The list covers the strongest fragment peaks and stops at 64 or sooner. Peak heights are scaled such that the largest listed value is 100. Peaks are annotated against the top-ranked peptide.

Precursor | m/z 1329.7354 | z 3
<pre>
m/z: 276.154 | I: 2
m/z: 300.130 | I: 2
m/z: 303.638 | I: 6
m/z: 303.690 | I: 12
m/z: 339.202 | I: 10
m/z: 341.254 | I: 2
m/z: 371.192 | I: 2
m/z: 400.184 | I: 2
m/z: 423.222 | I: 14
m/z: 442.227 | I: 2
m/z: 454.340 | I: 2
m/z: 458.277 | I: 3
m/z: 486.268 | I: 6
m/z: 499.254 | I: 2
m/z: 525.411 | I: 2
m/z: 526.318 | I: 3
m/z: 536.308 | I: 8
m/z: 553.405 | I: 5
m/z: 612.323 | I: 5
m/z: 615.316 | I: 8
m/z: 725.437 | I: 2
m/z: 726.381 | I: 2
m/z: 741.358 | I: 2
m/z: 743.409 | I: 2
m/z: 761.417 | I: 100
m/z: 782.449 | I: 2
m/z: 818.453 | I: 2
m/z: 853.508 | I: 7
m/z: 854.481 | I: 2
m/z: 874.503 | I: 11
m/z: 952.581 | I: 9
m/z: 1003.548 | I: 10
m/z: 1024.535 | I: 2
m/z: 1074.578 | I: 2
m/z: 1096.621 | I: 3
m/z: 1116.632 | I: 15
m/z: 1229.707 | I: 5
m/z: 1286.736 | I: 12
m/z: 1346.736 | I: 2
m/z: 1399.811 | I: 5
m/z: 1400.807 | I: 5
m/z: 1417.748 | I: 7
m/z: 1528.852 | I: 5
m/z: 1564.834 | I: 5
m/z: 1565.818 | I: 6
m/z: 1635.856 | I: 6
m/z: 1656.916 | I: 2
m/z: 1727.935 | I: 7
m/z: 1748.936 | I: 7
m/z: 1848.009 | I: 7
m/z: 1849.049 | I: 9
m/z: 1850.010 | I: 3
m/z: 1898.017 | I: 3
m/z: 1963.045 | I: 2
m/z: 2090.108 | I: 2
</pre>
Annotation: y2 +EK = 276.154; y3 +F = 423.222; y4 +L = 536.308; y6 +PQ = 761.417; y7 +I = 874.503; y8 +E = 1003.548; y9 +I = 1116.632; y10 +I = 1229.707; y11 +G = 1286.736; y12 +L = 1399.811; y13 +E = 1528.852; y14 +Q = 1656.916; y15 +A = 1727.935; b3 +KVI = 341.254; b4 +L = 454.340; b5 +V = 553.405; b9 = 853.508; b10 +V = 952.581; b12 +GS = 1096.621; b14 +SY = 1346.736; b15 +A = 1417.748; b16 +F = 1564.834; b17 +A = 1635.856; b17++ = 818.453; b18 +L = 1748.936; b19 +V = 1848.009; b21 +NQ = 2090.108; y6-H2O = 743.409; a5 = 525.411; internal NQG = 300.130; internal IPQ = 339.202; internal QEL = 371.192; internal IAQE = 442.227; internal PQLF = 486.268; y12 iso1 = 1400.807
Candidate peptides: {"KVILVGDGAVGSSYAFALVNQGIAQELGIIEIPQLFEK": "confident, 99%"}
Modified residues: none
Elemental formula: C184H296N44O54
Theoretical neutral mass: 3986.1769 Da
Share of listed intensity explained: 79%
Bond coverage: 26 of 37
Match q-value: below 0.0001
Protein's organism: Streptococcus mutans
Observed mass: 3986.184 Da
Stretches of unproven order: K1-I3, G6-A9, G11-S12, S13-Y14, N20-Q21, G22-I23, P33-Q34, E37-K38

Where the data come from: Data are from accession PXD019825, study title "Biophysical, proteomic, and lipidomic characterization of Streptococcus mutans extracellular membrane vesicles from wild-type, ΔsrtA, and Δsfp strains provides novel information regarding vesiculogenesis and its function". Species of origin: Streptococcus mutans serotype C. The sample: material: cytoplasmic membrane; medium: Terleckyj defined medium; genotype: wild type. Digestion was done with trypsin. MS instrument: Q Exactive HF.